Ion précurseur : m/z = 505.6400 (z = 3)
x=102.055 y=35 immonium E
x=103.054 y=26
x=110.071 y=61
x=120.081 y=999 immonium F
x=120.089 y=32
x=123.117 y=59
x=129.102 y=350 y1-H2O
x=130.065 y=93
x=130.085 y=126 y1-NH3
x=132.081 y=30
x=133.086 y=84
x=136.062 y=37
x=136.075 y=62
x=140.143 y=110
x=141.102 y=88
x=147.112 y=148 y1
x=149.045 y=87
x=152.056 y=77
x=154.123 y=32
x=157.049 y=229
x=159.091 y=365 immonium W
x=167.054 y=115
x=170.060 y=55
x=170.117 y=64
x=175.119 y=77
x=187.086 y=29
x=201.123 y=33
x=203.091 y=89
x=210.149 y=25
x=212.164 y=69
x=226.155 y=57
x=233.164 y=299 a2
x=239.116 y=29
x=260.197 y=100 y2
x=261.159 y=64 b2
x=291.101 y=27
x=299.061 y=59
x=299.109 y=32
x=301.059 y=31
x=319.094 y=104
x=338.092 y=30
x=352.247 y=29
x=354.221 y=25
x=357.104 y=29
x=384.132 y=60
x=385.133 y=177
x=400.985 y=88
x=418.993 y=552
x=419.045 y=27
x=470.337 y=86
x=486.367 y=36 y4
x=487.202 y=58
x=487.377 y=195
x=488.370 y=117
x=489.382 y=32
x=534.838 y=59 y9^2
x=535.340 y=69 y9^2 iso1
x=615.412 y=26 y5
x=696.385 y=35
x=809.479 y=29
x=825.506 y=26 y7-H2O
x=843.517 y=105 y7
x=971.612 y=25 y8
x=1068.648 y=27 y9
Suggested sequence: FLWPKEVELLLK
Assignment confidence: very high, 99%
Formula: C76H119N15O17
Calculated monoisotopic mass: 1513.8908 Da
Precursor error: +4.8 ppm
Matched intensity: 44%
Backbone bonds with an ion: 8 of 11
Protein match: Capping protein, Arp2/3 and myosin-I linker protein 2 (CARMIL2, Q6F5E8)
Organism: Homo sapiens
Order not fixed by the main ion series: F1-L2, E6-V7

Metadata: The material is from Homo sapiens. Conditions of this sample: material: peripheral blood mononuclear cells; treatment: untreated control; extract: nuclear proteins; method: Q Exactive LC-MS/MS. enzyme=trypsin. MS2 fragmentation method: HCD.